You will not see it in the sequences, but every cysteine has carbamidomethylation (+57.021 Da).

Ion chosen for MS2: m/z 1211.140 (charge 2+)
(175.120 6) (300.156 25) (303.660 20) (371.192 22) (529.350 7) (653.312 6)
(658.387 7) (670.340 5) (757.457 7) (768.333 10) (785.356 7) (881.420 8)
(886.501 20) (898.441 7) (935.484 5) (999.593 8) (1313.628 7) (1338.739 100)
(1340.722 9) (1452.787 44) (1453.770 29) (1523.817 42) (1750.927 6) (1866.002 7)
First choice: unassigned
Precursor neutral mass: 2420.265 Da

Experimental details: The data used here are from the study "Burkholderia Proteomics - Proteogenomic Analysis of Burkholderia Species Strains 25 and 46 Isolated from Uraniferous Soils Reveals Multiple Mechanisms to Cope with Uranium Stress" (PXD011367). Taxon: Burkholderia sp. H5.7(2011). Sample conditions: strain: SRS-46; genome: SAMN08567954; material: cells; treatment: uranyl nitrate; dose: 1000 µM uranium; time: 1 day; medium: 4 M medium with 0.04% yeast extract. For digestion, trypsin was used. Run on Q Exactive.